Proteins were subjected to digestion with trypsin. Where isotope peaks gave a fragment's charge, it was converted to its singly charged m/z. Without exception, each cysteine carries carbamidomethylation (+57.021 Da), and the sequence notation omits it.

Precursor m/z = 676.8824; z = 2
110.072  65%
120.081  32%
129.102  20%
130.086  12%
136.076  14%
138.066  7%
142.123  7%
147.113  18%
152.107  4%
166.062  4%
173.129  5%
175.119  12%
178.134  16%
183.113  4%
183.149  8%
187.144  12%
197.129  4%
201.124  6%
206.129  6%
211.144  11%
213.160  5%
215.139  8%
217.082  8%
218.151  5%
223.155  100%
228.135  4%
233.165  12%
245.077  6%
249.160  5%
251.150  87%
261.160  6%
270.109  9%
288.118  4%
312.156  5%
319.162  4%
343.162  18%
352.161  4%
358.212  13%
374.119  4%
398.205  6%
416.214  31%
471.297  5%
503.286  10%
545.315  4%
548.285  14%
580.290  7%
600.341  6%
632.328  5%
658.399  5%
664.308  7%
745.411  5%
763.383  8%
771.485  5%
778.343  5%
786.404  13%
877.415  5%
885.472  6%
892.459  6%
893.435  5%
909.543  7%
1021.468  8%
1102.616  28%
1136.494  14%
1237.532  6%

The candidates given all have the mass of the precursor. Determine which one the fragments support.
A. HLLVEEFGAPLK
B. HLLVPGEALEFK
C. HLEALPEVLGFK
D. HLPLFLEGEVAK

Final answer: D, HLPLFLEGEVAK.

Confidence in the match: confident, 99%
Assignments: 147.113 = y1 | 218.151 = y2 | 503.286 = y5 | 632.328 = y6 | 745.411 = y7 | 1102.616 = y10 | 251.150 = b2 | 129.102 = y1-H2O | 130.086 = y1-NH3 | 201.124 = y2-NH3 | 223.155 = a2 | 183.149 = int LP-CO | 211.144 = int LP | 233.165 = int LF-CO | 261.160 = int LF | 358.212 = int PLF | 471.297 = int LPLF | 600.341 = int PLFLE | 110.072 = H immonium | 120.081 = F immonium